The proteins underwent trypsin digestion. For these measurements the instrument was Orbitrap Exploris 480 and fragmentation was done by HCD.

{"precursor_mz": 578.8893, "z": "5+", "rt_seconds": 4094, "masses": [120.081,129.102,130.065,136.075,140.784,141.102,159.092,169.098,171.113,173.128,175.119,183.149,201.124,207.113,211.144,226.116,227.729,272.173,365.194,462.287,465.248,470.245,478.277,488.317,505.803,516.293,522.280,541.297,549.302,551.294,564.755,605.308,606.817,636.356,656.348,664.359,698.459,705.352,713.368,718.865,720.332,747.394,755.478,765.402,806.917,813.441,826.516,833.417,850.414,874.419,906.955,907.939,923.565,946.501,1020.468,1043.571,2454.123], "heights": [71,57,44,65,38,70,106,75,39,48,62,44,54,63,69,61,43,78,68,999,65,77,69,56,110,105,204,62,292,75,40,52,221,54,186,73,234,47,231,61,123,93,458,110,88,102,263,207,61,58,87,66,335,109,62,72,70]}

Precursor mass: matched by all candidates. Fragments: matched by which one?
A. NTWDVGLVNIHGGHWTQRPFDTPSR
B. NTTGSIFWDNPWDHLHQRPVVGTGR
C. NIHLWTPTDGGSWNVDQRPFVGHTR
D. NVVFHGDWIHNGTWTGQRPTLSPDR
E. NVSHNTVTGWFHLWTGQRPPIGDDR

Choice C (NIHLWTPTDGGSWNVDQRPFVGHTR). Matched b and y ions stand at 1 for A, 1 for B, 13 for C, 1 for D and 1 for E.

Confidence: firm, 99%
Peak annotations: 175.119 y1; 207.113 y3++; 470.245 y4; 813.441 y7; 549.302 y9++; 606.817 y10++; 656.348 y11++; 713.368 y12++; 906.955 y16++; 365.194 b3; 478.277 b4; 664.359 b5; 765.402 b6; 551.294 y5-H2O; 747.394 b6-H2O; 120.081 imm. F; 159.092 imm. W
Another precursor seems to contribute: LPLLDIAC[+57.0215]NK (2+), giving 211.144 b2; 605.308 y5; 720.332 y6; 833.417 y7; 946.501 y8